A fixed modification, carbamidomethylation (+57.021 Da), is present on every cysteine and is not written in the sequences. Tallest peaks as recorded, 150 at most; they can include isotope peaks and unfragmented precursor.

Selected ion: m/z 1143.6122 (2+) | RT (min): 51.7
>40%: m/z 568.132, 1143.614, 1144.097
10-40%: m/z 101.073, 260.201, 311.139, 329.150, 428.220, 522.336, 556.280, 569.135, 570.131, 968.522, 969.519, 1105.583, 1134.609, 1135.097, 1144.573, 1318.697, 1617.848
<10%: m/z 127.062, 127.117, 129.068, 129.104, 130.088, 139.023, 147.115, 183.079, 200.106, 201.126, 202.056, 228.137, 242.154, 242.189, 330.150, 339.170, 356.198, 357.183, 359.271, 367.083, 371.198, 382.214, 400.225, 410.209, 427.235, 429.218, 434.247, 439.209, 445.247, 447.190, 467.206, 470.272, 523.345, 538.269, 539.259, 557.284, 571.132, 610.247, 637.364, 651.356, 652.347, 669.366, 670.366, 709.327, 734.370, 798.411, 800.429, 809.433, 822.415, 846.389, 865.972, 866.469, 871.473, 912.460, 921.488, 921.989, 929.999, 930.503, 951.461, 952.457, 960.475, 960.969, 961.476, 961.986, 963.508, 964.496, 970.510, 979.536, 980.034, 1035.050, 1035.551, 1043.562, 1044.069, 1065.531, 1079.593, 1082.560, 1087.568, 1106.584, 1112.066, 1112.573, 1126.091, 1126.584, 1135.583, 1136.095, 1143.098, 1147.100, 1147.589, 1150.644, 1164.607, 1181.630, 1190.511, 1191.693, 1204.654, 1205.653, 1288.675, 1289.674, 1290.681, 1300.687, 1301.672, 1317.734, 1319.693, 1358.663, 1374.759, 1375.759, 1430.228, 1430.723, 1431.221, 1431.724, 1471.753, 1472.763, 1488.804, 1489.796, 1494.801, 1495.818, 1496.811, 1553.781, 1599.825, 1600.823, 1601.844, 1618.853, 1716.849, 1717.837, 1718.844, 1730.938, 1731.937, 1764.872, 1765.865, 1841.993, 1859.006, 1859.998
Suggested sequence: EAQVQIENGLVHPAYDYVLK
Confidence: 99%
Modified residues: none | Chemical formula: C104H160N26O32 | Precursor error: +17.8 ppm | Backbone bonds with an ion: 18 of 19 | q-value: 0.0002 | Neutral mass: 2285.210 Da
Identified fragments: precursor++ at 1143.614; y8+ at 968.522; b3+ at 329.150; y9+ at 1105.583; precursor-NH3++ at 1135.097; b3-H2O+ at 311.139; y8+ isotope at 969.519; b4+ at 428.220; precursor-H2O++ at 1134.609; b12+ at 1318.697; y2+ at 260.201; y4+ at 522.336; y14+ at 1617.848; b5+ at 556.280; immonium Q at 101.073; b4-H2O+ at 410.209; b6+ at 669.366; y9+ isotope at 1106.584; y13+ at 1488.804; y10+ at 1204.654; y12+ at 1374.759; y14+ isotope at 1618.853; y1+ at 147.115; y15+ at 1730.938; y17++ at 979.536; y13+ isotope at 1489.796; b6-H2O+ at 651.356; QV internal at 228.137; b5-H2O+ at 538.269; b12+ isotope at 1319.693; y15+ isotope at 1731.937; y6+ at 800.429; y1-H2O+ at 129.104; y17++ isotope at 980.034; y16++ at 929.999; y5+ at 637.364; y16++ isotope at 930.503; y10+ isotope at 1205.653; y12+ isotope at 1375.759; y11+ at 1317.734; y3+ at 359.271; y16-NH3++ at 921.488; b7+ at 798.411; y9-H2O+ at 1087.568; y15++ at 865.972; b10+ at 1082.560; y16+ at 1859.006; a4+ at 400.225; QVQ internal at 356.198; b11+ at 1181.630; b9-H2O+ at 951.461; PAYDYV internal at 709.327; b16+ at 1764.872; b5-NH3+ at 539.259; y18-NH3++ at 1035.050; y18++ at 1043.562; y14-NH3+ at 1600.823; y1-NH3+ at 130.088; AQ internal at 200.106; AQVQ internal at 427.235; y7+ at 871.473; b9-H2O+ isotope at 952.457; y14-H2O+ at 1599.825; b6+ isotope at 670.366; y16-NH3++ isotope at 921.989; IEN-H2O internal at 339.170; b2-H2O+ at 183.079; QIE internal at 371.198; y18++ isotope at 1044.069; b12-NH3+ at 1301.672; b5+ isotope at 557.284; y16+ isotope at 1859.998; b3+ isotope at 330.150; y15++ isotope at 866.469; b12-H2O+ at 1300.687; b8+ at 912.460; b11-NH3+ at 1164.607; y2-H2O+ at 242.189; b10-NH3+ at 1065.531; y18-NH3++ isotope at 1035.551; y14++ at 809.433; PAYD internal at 447.190; b16+ isotope at 1765.865; IEN internal at 357.183; QI internal at 242.154

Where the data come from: The sample: material: bacterial cells; medium: meat simulation medium; time: exponential growth phase. Proteolysis was carried out with trypsin. Instrument: Q Exactive HF-X, HCD.